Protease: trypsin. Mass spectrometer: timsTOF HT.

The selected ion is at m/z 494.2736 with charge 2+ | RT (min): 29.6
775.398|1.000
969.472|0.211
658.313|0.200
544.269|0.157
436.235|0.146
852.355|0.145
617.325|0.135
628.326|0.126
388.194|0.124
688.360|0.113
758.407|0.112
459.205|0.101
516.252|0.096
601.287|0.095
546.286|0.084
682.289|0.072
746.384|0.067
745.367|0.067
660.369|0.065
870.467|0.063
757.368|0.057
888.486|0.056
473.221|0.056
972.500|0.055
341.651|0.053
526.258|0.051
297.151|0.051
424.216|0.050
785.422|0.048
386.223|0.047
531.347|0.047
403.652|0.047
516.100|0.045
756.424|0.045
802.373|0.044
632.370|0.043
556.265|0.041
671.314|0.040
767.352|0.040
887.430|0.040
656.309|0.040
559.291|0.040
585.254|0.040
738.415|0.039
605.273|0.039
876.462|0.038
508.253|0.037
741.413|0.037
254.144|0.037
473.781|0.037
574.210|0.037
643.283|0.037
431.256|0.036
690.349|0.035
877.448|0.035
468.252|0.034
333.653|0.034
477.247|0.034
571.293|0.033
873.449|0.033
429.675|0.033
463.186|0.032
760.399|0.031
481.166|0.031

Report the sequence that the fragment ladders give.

Precursor: m/z 494.2736; charge: 2+; neutral mass: 986.533 Da.

y series | from C-terminus | start H2O + H+ (19.018):
y? 431.256: +412.238 = an unresolved gap
y? 546.286: +115.030 = D
y? 617.325: +71.039 = A
y? 688.360: +71.035 = A
y? 775.398: +87.038 = S
y? 888.486: +113.088 = L/I
Delta mass, final y ion to intact peptide (MH+): 99.05 = V

b ladder from the N-terminus, baseline proton = 1.007:
b? 756.424: +755.417 = an unresolved gap
b? 870.467: +114.043 = N
From the final b ion to the whole peptide (MH+ minus water): 99.06 = V

From b 756.424, y 431.256 and the neutral mass: 199.13 = a gap, perhaps A + K

Together the steps give VLSAAD(199.13 Da)NV, with each open stretch written as its mass. Any L could be I.

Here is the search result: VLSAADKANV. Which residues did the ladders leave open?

199.13 Da is KA, whose residues add up to 199.132.
The whole peptide comes to 986.540 Da, against 986.533 measured.

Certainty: 99%
What each peak is:
| m/z | ion |
|---|---|
| 388.194 | y8^2 |
| 431.256 | y4 |
| 436.235 | y9-17^2 |
| 546.286 | y5 |
| 617.325 | y6 |
| 688.360 | y7 |
| 738.415 | b8-18 |
| 756.424 | b8 |
| 775.398 | y8 |
| 870.467 | b9 |
| 888.486 | y9 |